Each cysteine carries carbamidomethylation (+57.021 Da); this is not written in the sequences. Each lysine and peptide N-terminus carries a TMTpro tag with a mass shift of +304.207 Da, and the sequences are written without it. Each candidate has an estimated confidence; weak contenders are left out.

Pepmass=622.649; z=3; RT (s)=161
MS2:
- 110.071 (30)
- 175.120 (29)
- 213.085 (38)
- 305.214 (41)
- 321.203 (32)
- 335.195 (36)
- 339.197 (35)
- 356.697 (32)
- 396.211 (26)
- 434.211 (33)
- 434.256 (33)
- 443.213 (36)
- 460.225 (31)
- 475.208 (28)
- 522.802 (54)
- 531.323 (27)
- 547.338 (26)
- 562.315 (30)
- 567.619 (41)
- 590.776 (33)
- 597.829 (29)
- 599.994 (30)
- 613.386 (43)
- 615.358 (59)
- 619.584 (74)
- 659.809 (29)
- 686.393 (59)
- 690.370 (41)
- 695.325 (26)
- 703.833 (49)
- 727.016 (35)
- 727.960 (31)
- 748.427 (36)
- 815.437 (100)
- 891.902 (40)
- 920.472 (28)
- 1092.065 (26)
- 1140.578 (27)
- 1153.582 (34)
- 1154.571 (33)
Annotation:
* 175.120 = y1
* 615.358 = y5
* 686.393 = y6
* 815.437 = y7
* 434.256 = b1
* 562.315 = b2
* 690.370 = b3
* 920.472 = b5
* 305.214 = intact tag
Proposed sequence: EQQTEMEAIQAQR (confidence 0.99)
PTMs: only the fixed ones; Elemental formula: C70[13C]7H129N21[15N]2O28S; Calculated monoisotopic mass: 1864.9274 Da; Share of listed intensity explained: 28%; Bonds covered: 8 of 12; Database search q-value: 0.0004; From protein: Centrosome-associated protein CEP250 (CEP250, Q9BV73); Position in protein: 893-905; Residues the ladder does not order: T4-E5, I9-Q12

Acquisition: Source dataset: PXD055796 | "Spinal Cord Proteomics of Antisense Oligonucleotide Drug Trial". Source species: Homo sapiens. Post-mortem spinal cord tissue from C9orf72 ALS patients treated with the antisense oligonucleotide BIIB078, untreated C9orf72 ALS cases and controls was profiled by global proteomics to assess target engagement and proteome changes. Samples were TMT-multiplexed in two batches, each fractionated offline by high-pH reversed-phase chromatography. Recorded for this sample: run type: fraction series; material: spinal cord tissue; extract: high-pH reversed-phase peptide fraction; fraction: 28. Protease for the digest: trypsin. Setup: Orbitrap Astral, HCD.